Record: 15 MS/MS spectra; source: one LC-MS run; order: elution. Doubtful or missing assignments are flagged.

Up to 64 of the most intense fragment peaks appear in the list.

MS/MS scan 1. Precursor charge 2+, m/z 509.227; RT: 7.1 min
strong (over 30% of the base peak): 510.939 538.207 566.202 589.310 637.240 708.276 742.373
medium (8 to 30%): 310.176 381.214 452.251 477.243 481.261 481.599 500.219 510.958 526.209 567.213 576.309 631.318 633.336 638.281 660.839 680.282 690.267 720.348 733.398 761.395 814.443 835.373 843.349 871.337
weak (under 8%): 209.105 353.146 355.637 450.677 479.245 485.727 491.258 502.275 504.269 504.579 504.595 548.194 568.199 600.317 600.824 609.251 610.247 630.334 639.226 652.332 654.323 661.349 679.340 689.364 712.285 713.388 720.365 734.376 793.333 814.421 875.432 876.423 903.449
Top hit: [Glu->pyro-Glu]-EADMHAAYK (65%)
Assignments: 209.105: HA internal, 310.176: y2, 381.214: y3, 452.251: y4, 500.219: precursor-H2O++, 538.207: a5, 548.194: b5-H2O, 566.202: b5, 589.310: y5, 637.240: b6, 680.282: a7, 690.267: b7-H2O, 708.276: b7, 720.348: y6, 835.373: y7, 843.349: a8, 871.337: b8

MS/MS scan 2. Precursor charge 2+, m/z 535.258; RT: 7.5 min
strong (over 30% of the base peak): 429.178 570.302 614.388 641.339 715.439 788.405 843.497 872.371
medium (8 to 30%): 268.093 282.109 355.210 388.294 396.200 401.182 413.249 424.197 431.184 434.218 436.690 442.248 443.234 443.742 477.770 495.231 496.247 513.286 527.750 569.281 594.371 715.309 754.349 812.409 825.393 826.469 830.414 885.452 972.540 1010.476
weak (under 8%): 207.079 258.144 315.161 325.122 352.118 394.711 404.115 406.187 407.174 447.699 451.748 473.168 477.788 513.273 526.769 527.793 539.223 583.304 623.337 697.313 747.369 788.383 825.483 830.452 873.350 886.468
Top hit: SN[Ammonia-loss]PFAGASHAK (75%)
Assignments: 282.109: b3, 355.210: y3, 394.711: y8++, 401.182: a4, 429.178: b4, 442.248: y4, 443.234: y9++, 496.247: y5-NH3, 513.273: y5, 539.223: b6-H2O, 570.302: y6, 623.337: y7-H2O, 641.339: y7, 715.309: b8, 788.405: y8, 885.452: y9

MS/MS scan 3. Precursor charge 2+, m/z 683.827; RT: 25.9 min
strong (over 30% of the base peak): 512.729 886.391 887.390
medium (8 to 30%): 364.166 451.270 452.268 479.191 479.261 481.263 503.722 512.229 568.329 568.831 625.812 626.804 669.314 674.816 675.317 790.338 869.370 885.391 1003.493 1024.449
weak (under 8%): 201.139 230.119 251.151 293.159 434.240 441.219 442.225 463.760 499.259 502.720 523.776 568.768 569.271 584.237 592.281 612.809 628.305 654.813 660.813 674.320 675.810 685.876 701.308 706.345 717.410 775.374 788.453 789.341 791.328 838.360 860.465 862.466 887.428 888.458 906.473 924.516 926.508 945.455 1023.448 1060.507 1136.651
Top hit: LNRDEFIN[Deamidated]GC[Carbamidomethyl]K (85%)
Mods: deamidation on N8 and carbamidomethylation on C10
Formula: C57H91N17O20S
Backbone bonds with an ion: 6 of 10
Assignments: 364.166: y3, 479.191: y4, 499.259: b4, 592.281: y5, 628.305: b5, 674.816: precursor-H2O++, 675.317: precursor-NH3++, 775.374: b6, 860.465: a7, 888.458: b7, 1003.493: b8, 1060.507: b9

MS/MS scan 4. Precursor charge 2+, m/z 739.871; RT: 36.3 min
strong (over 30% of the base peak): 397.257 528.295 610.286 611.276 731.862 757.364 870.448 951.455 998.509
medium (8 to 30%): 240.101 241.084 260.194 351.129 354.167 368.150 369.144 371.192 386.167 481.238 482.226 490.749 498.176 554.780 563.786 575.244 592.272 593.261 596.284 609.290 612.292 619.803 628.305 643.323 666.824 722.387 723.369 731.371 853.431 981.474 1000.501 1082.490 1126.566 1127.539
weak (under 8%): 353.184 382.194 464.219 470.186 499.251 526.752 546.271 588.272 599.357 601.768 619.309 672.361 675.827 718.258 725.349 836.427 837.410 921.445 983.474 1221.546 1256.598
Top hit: QLE[Dehydrated]QQLNDMHIK (85%)
Mods: dehydration on E3
Formula: C63H103N19O20S
Backbone bonds with an ion: 10 of 11
Assignments: 260.194: y2, 353.184: b3, 397.257: y3, 464.219: b4-NH3, 481.238: b4, 490.749: y8-H2O++, 498.176: NDMH internal, 528.295: y4, 554.780: y9-H2O++, 563.786: y9++, 592.272: b5-NH3, 601.768: b10-NH3++, 609.290: b5, 610.286: b10++, 619.309: y10++, 643.323: y5, 666.824: b11++, 722.387: b6, 731.371: precursor-NH3++, 757.364: y6, 836.427: b7, 853.431: y7-NH3, 870.448: y7, 951.455: b8, 981.474: y8-NH3, 998.509: y8, 1082.490: b9, 1126.566: y9

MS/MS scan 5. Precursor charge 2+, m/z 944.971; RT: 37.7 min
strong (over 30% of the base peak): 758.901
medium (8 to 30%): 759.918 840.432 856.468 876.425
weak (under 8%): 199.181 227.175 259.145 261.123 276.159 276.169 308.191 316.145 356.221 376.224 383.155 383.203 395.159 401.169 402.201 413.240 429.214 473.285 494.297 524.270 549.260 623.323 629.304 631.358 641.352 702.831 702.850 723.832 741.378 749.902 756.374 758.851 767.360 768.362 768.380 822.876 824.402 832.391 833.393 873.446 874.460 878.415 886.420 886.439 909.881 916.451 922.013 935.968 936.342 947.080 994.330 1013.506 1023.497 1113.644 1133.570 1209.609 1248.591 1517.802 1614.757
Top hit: VIE[Methyl]EGVDEKPVMTGDTR (30%)
Assignments: 259.145: y2-NH3, 276.169: y2, 356.221: b3, 401.169: EGVD internal, 429.214: PVMT internal, 524.270: b5-H2O, 549.260: y5, 641.352: b6, 702.850: y13++, 756.374: b7, 758.851: y14-NH3++, 767.360: y14++, 876.425: y8, 886.439: y16-H2O++, 935.968: precursor-H2O++, 1013.506: b9, 1133.570: y10, 1248.591: y11

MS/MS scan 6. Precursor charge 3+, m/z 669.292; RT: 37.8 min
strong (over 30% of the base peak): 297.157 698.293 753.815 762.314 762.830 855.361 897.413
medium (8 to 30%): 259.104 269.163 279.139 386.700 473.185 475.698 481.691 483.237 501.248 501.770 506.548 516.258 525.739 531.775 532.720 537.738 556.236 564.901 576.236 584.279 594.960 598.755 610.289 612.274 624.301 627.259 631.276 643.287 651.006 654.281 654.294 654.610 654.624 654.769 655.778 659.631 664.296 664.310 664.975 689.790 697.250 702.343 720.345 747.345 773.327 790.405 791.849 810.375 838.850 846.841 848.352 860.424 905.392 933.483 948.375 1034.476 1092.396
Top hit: NT[Dehydrated]VWQSGGC[Carbamidomethyl]HSWYQDAK (85%)
Mods: dehydration on T2 and carbamidomethylation on C9
Formula: C88H120N26O27S
Backbone bonds with an ion: 10 of 16
Assignments: 269.163: a3, 297.157: b3, 483.237: b4, 501.248: VWQS internal, 598.755: b11++, 624.301: y5, 631.276: y16+++, 654.769: y11++, 689.790: y12-NH3++, 698.293: y12++, 753.815: y13-NH3++, 762.314: y13++, 773.327: b13++, 810.375: y6, 846.841: y14-NH3++, 855.361: y14++, 897.413: y7, 1034.476: y8

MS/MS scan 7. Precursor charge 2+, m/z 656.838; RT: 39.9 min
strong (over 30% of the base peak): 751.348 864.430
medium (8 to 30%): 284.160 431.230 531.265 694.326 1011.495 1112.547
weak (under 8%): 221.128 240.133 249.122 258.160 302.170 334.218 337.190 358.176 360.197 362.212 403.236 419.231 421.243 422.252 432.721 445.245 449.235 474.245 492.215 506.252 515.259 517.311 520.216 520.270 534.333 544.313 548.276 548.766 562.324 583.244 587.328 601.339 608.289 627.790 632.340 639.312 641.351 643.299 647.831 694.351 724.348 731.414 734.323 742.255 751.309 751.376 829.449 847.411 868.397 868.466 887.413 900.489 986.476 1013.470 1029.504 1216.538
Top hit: TVTFIGYGNQGR (75%)
Assignments: 221.128: TF-CO internal, 249.122: TF internal, 284.160: b3-H2O, 302.170: b3, 360.197: y3, 419.231: TFIG internal, 421.243: a4, 431.230: b4-H2O, 432.721: y8++, 449.235: b4, 474.245: y4, 506.252: y9++, 531.265: y5, 544.313: b5-H2O, 562.324: b5, 601.339: b6-H2O, 647.831: precursor-H2O++, 694.326: y6, 734.323: y7-NH3, 751.348: y7, 847.411: y8-NH3, 864.430: y8, 1011.495: y9, 1112.547: y10

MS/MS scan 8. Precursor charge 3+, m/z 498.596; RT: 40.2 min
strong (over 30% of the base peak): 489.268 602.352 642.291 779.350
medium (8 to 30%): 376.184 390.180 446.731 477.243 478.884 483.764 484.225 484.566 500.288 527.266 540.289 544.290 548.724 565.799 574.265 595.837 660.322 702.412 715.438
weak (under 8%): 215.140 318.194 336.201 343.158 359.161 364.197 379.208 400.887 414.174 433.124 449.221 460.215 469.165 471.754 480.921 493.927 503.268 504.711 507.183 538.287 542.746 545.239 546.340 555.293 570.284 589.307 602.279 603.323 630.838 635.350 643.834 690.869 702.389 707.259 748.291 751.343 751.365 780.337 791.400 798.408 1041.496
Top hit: unknown

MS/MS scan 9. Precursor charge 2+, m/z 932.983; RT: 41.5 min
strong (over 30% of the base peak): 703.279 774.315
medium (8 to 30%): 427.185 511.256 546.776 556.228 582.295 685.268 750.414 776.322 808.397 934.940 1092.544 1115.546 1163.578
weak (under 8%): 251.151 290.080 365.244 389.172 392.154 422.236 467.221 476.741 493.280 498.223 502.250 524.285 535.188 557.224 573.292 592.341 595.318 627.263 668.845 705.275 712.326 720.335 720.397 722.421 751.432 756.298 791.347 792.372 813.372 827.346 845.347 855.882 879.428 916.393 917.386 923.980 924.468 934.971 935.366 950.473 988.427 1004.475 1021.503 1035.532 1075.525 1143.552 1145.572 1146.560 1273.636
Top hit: HIIEVGTPAPDNQAFQK (20%); HILEVGTPAPDNQAFQK (10%)
Assignments, taking the likeliest candidate: 251.151: b2, 422.236: y3, 493.280: b4, 592.341: b5, 722.421: a7, 750.414: b7, 923.980: precursor-H2O++, 924.468: precursor-NH3++, 1115.546: y10, 1273.636: y12

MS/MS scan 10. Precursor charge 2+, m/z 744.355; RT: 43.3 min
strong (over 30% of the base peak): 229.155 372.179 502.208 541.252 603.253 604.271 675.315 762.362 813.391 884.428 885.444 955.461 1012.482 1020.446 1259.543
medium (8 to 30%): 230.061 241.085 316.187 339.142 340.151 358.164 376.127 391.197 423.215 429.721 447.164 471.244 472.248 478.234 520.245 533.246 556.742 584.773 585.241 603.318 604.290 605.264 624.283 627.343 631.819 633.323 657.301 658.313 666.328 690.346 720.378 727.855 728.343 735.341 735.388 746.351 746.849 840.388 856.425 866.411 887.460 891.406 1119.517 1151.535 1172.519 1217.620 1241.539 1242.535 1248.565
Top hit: SNHYTPIAAGC[Carbamidomethyl]SPL (99%)
Mods: carbamidomethylation on C11
Formula: C64H98N18O21S
Backbone bonds with an ion: 9 of 13
Assignments: 229.155: y2, 316.187: y3, 339.142: b3, 376.127: AGC[Carbamidomethyl]S internal, 478.234: b9++, 502.208: b4, 533.246: y5, 585.241: b5-H2O, 603.253: b5, 604.271: y6, 657.301: y7-H2O, 675.315: y7, 735.341: precursor-H2O++, 813.391: b7, 866.411: b8-H2O, 884.428: b8, 885.444: y9, 955.461: b9, 1012.482: b10, 1172.519: b11, 1241.539: b12-H2O, 1242.535: b12-NH3, 1259.543: b12

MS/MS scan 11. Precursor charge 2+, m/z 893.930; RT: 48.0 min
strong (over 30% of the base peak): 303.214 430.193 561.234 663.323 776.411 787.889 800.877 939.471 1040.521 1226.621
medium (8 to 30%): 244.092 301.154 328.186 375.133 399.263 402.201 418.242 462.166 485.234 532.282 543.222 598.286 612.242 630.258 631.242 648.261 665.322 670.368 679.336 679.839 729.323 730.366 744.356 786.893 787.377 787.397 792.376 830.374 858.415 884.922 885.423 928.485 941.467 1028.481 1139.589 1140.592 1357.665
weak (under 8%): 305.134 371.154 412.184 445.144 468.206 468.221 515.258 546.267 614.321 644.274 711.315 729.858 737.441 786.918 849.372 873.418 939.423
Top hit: no peptide assigned

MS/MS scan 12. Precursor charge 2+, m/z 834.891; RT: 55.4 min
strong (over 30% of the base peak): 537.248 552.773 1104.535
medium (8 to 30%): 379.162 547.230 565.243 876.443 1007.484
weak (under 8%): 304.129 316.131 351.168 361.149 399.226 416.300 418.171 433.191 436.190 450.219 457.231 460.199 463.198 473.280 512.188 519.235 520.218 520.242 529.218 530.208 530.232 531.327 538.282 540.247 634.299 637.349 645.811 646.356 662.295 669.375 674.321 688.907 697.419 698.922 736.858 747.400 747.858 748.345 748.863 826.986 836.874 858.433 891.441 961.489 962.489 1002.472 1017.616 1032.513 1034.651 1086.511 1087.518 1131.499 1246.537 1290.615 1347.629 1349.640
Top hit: SSFGWPMETDDLKR (99%)
Mods: none
Formula: C73H109N19O24S
Backbone bonds with an ion: 10 of 13
Assignments: 304.129: b3-H2O, 351.168: a4, 361.149: b4-H2O, 379.162: b4, 416.300: y3, 531.327: y4, 537.248: a5, 547.230: b5-H2O, 552.773: y9++, 565.243: b5, 634.299: a6, 645.811: y10++, 646.356: y5, 662.295: b6, 674.321: y11++, 747.400: y6, 747.858: y12++, 858.433: y7-H2O, 876.443: y7, 1007.484: y8, 1087.518: y9-NH3, 1104.535: y9, 1290.615: y10, 1347.629: y11

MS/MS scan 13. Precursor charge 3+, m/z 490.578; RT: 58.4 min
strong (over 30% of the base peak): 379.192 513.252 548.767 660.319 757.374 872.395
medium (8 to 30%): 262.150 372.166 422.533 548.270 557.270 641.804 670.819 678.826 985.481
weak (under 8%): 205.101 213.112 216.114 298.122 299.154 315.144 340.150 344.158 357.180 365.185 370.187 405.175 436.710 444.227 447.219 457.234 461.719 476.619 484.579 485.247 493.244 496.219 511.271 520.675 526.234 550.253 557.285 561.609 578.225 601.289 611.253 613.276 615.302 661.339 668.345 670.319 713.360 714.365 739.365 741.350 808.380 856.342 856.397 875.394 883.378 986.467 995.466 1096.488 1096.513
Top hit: LGWQIDPFGH[Carbamidomethyl]SR (35%); IGWQIDPFGH[Carbamidomethyl]SR (35%)
Assignments, taking the likeliest candidate: 262.150: y2, 315.144: WQ internal, 370.187: y6-H2O++, 372.166: GWQ internal, 379.192: y6++, 436.710: y7++, 484.579: precursor-H2O+++, 485.247: b4, 493.244: y8++, 496.219: y4-NH3, 513.252: y4, 548.270: y9-H2O++, 548.767: y9-NH3++, 557.270: y9++, 641.804: y10-NH3++, 660.319: y5, 670.319: y11-NH3++, 678.826: y11++, 713.360: b6, 739.365: y6-H2O, 757.374: y6, 872.395: y7, 985.481: y8, 1096.513: y9-NH3

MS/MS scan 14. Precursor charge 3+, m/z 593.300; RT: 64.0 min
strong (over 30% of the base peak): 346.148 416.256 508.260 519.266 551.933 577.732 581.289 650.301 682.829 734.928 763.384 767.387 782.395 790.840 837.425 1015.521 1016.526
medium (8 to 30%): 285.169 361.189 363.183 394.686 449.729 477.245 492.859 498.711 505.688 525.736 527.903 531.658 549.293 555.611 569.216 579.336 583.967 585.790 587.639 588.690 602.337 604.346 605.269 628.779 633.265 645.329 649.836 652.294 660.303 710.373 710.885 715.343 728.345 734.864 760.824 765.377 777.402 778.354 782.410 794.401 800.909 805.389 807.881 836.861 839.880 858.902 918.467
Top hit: KFENMLPIN[Ammonia-loss]EYIQR (70%)
Assignments: 285.169: y2-H2O, 394.686: y6-NH3++, 416.256: y3, 508.260: y8++, 519.266: b4, 579.336: y4, 633.265: b5-NH3, 650.301: b5, 763.384: b6, 805.389: y6, 918.467: y7, 1015.521: y8, 1016.526: y8 isotope

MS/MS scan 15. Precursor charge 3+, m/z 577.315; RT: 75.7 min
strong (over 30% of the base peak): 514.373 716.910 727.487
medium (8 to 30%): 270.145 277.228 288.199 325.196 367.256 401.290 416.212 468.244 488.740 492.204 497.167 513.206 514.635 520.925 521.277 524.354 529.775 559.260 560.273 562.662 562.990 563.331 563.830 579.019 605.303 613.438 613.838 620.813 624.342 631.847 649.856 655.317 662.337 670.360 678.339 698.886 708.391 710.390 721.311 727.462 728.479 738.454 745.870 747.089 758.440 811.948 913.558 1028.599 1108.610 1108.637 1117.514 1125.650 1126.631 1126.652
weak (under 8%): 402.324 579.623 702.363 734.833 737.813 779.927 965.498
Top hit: DT[Dehydrated]VVAHPDWNVILLR (55%); D[Dehydrated]TVVAHPDWNVILLR (30%)
Assignments, taking the likeliest candidate: 270.145: a3, 288.199: y2, 401.290: y3, 468.244: b5, 514.373: y4, 559.260: b10++, 563.331: y9++, 605.303: b6, 613.438: y5, 631.847: y10++, 702.363: b7, 708.391: y12-NH3++, 716.910: y12++, 727.487: y6, 913.558: y7, 1028.599: y8, 1108.610: y9-NH3, 1117.514: b10, 1125.650: y9, 1126.652: y9 isotope

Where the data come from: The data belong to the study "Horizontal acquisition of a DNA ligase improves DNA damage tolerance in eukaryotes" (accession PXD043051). This sample is of Adineta vaga origin. Conditions of this sample: material: whole animal soluble protein extract. Proteins were digested with trypsin. Spectra from timsTOF Pro.